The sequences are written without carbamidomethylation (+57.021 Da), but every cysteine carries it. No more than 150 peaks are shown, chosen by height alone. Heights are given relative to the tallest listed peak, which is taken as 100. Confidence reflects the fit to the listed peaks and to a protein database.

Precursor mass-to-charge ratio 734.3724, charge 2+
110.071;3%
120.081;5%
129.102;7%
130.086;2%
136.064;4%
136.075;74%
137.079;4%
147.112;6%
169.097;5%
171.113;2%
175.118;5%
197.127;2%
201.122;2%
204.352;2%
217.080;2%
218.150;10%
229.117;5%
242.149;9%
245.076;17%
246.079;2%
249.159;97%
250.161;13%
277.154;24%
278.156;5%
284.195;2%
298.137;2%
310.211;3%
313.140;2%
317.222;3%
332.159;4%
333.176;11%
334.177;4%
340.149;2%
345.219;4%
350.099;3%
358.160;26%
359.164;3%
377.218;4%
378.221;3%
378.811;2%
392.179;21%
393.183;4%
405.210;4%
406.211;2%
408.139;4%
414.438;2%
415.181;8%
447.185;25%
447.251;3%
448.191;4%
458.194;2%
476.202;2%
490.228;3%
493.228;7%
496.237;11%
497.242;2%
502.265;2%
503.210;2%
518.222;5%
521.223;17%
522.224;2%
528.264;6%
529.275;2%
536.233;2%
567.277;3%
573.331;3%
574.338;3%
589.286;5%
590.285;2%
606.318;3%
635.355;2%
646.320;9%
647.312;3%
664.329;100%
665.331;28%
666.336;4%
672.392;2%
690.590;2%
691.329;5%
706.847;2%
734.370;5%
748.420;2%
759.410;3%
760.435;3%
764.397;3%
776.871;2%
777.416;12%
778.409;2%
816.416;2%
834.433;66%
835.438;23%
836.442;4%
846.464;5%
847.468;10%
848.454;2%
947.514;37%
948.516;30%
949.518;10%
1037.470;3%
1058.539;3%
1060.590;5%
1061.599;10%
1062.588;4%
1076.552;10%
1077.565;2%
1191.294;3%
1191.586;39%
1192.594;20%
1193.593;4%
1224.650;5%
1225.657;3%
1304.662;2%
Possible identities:
- YIDELGLPAYDAK, probability 99%
Mods: none
Chemical formula: C68H102N14O22
Theoretical neutral mass: 1466.7293 Da
Backbone bonds with an ion: 12 of 12
Source protein: Aspartyl/glutamyl-tRNA(Asn/Gln) amidotransferase subunit B (gatB, A0ABM5LTF7)
Protein's organism: Bacillus atrophaeus
Order not shown by the fragments: none
Peak labels: 664.329 y6, 249.159 a2, 136.075 imm(Y), 834.433 y8, 1191.586 y11, 947.514 y9, 948.516 y9 isotope, 665.331 y6 isotope, 358.160 int IDE, 447.185 int PAYD, 277.154 b2, 835.438 y8 isotope, 392.179 b3, 1192.594 y11 isotope, 245.076 int DE, 521.223 b4, 250.161 a2 isotope, 777.416 y7, 496.237 y4, 333.176 y3, 949.518 y9 2nd isotope, 1076.552 y10, 218.150 y2, 646.320 y6-H2O, 415.181 int DELG, 129.102 y1-H2O, 493.228 a4, 147.112 y1, 734.370 prec^2, 229.117 int ID, 518.222 int PAYDA, 278.156 b2 isotope, 169.097 int PA, 691.329 b6, 666.336 y6 2nd isotope, 332.159 int PAY, 1193.593 y11 2nd isotope, 393.183 b3 isotope, 448.191 int PAYD isotope, 836.442 y8 2nd isotope, 334.177 y3 isotope, 137.079 imm(Y) isotope, 1058.539 y10-H2O, 359.164 int IDE isotope, 567.277 y5, 759.410 y7-H2O, 1077.565 y10 isotope, 1304.662 y12, 130.086 y1-NH3, 503.210 b4-H2O, 201.122 y2-NH3, 497.242 y4 isotope, 522.224 b4 isotope, 816.416 y8-H2O, 284.195 int LGL, 340.149 int IDE-H2O, 217.080 int DE-CO, 246.079 int DE isotope, 171.113 int LG
Likely co-fragmented peptide: AGIYITSSVAEVVR [z=2] - 175.118 y1, 242.149 b3, 405.210 b4, 573.331 y5, 846.464 y8, 1060.590 y10

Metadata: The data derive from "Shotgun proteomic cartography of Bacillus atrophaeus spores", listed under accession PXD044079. Biological source: Bacillus atrophaeus ATCC 9372. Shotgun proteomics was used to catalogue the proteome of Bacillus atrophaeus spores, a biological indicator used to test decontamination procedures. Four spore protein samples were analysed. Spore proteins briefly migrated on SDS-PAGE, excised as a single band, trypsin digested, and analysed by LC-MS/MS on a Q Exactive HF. Sample conditions: strain: ATCC 9372; material: spores; extract: SDS-PAGE single band, trypsin digest. Proteolytic enzyme: trypsin. Mass spectrometer: Q Exactive HF.